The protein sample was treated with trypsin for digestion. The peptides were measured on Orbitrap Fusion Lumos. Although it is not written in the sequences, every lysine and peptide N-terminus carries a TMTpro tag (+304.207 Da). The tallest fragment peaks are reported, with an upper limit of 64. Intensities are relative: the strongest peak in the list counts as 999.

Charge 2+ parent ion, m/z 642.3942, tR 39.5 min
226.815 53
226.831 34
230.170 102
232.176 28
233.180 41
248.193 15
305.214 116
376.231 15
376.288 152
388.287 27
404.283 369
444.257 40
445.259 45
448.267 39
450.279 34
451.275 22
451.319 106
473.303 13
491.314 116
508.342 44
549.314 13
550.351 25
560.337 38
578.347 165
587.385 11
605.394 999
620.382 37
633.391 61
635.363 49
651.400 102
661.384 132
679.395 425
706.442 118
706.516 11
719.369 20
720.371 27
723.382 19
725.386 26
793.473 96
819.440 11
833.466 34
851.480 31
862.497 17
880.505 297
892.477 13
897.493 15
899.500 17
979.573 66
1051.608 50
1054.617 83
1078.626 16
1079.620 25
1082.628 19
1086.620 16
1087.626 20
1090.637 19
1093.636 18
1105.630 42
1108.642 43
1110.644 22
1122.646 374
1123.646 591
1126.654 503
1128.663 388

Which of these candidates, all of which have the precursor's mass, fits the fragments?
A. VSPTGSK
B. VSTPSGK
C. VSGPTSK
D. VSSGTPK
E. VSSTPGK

Option: E; peptide: VSSTPGK. Matching the b and y ions to the spectrum gives 6 for A, 7 for B, 6 for C, 9 for D and 11 for E.

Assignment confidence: confident
Ions assigned: {"whole tag": 305.214, "a1": 376.288, "b1": 404.283, "y1": 451.319, "b2-H2O": 473.303, "b2": 491.314, "y2": 508.342, "a3": 550.351, "b3-H2O": 560.337, "b3": 578.347, "y3-H2O": 587.385, "y3": 605.394, "precursor-H2O++": 633.391, "a4": 651.400, "b4-H2O": 661.384, "b4": 679.395, "y4": 706.442, "y5": 793.473, "b6": 833.466, "y6-H2O": 862.497, "y6": 880.505}